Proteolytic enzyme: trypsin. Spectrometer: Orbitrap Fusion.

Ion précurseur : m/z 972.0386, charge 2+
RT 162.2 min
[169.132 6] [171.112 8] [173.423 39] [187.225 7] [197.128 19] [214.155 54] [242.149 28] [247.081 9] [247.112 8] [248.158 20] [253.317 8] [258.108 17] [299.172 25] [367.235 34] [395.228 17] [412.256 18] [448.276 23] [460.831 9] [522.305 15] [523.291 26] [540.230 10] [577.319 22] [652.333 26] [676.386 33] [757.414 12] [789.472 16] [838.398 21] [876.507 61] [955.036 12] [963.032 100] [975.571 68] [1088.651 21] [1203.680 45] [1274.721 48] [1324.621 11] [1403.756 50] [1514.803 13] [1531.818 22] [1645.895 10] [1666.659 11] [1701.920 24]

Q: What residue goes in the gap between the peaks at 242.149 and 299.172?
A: For a gap of 57.023, the match is glycine (G), with residue mass 57.021.

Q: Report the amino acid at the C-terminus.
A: Lysine [K].

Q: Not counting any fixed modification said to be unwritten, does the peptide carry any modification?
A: Modifications to report: none.

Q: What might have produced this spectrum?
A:
1) QIGLQEADIVSIVESITK [0.99]

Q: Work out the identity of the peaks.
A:
mz,ion
963.03,precursor-H2O^2
975.57,y9
876.51,y8
214.16,a2
1403.76,y13
1274.72,y12
1203.68,y11
676.39,y6
242.15,b2
652.33,b6-NH3
523.29,b5-NH3
299.17,b3
1701.92,y16
448.28,y4
1531.82,y14
577.32,y5
838.40,b8-NH3
1088.65,y10
248.16,y2
412.26,b4
395.23,b4-NH3
258.11,int. QE
789.47,y7
522.31,b5-H2O
1514.80,y14-NH3
757.41,y14-H2O^2
171.11,int. IG